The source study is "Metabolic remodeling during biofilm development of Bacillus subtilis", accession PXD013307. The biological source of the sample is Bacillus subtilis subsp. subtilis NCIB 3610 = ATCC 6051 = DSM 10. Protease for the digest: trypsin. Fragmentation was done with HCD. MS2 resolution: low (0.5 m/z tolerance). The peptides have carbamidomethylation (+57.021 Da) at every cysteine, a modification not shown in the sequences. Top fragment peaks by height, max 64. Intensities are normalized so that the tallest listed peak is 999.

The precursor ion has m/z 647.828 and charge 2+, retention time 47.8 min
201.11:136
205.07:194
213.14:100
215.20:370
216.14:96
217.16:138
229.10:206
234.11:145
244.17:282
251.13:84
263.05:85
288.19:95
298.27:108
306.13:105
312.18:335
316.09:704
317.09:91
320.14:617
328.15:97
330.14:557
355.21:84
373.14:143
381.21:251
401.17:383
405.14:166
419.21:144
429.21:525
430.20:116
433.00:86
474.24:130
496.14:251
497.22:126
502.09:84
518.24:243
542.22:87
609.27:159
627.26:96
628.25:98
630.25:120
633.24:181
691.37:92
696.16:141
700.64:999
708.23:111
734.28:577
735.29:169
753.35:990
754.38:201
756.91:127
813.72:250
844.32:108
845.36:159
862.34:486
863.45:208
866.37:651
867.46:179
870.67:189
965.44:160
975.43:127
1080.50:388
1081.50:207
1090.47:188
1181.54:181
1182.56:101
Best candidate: GFDLQTDVLMR (99%)
Modified residues: none
Chemical formula: C56H91N15O18S
Calculated monoisotopic mass: 1293.6387 Da
Explained intensity: 28%
Bond coverage: 8 of 10
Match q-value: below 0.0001
Protein's organism: Bacillus subtilis
Residues whose order the peaks leave open: G1-F2, M10-R11
Assignments:
201.11:136 none
205.07:194 b2
213.14:100 none
215.20:370 none
216.14:96 none
217.16:138 none
229.10:206 none
234.11:145 none
244.17:282 none
251.13:84 none
263.05:85 none
288.19:95 none
298.27:108 none
306.13:105 y2
312.18:335 none
316.09:704 none
317.09:91 none
320.14:617 b3
328.15:97 none
330.14:557 none
355.21:84 none
373.14:143 none
381.21:251 none
401.17:383 y3-18
405.14:166 a4
419.21:144 y3
429.21:525 none
430.20:116 none
433.00:86 b4
474.24:130 none
496.14:251 none
497.22:126 none
502.09:84 none
518.24:243 y4
542.22:87 none
609.27:159 none
627.26:96 none
628.25:98 none
630.25:120 none
633.24:181 y5
691.37:92 none
696.16:141 none
700.64:999 none
708.23:111 none
734.28:577 y6
735.29:169 y6+i
753.35:990 none
754.38:201 none
756.91:127 none
813.72:250 none
844.32:108 y7-18
845.36:159 y7-17
862.34:486 y7
863.45:208 y7+i
866.37:651 none
867.46:179 none
870.67:189 none
965.44:160 none
975.43:127 y8
1080.50:388 none
1081.50:207 none
1090.47:188 y9
1181.54:181 none
1182.56:101 none